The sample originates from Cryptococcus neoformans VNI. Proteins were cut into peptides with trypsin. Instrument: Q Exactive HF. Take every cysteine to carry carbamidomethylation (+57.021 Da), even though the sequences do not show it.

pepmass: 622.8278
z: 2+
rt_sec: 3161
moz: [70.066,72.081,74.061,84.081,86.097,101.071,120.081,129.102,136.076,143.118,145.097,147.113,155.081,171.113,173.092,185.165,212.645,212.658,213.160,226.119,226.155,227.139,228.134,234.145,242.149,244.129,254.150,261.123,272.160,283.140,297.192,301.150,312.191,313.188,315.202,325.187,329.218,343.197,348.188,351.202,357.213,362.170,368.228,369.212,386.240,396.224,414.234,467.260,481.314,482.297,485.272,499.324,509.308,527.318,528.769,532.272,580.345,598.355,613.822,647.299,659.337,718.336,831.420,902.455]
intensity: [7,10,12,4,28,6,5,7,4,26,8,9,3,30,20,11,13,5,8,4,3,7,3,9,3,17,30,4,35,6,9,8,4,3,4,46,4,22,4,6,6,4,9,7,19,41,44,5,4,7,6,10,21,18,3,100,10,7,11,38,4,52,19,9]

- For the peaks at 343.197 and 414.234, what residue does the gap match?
  That is a gap of 71.037, so it matches alanine (A) (residue mass 71.037).

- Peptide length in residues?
  Peptide length = 13 residues.

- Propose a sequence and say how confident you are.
  GLTAALADPSNSK 99%

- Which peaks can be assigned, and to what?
  70.066,P immonium
74.061,T immonium
84.081,K-17 immonium
86.097,L/I immonium
129.102,y1-18
143.118,a2
145.097,internal-TA-28
147.113,y1
155.081,internal-TA-18
171.113,b2
173.092,internal-TA
226.119,internal-TAA-18
234.145,y2
244.129,internal-TAA
254.150,b3-18
272.160,b3
315.202,a4
325.187,b4-18
343.197,b4
348.188,y3
357.213,internal-LTAA
386.240,a5
396.224,b5-18
414.234,b5
499.324,a6
509.308,b6-18
527.318,b6
528.769,y11-18(2+)
532.272,y5
580.345,b7-18
598.355,b7
613.822,parent-18(2+)
647.299,y6
718.336,y7
831.420,y8
902.455,y9

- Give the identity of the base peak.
  m/z 532.272: y5, the last 5 residues (PSNSK), charge 1+.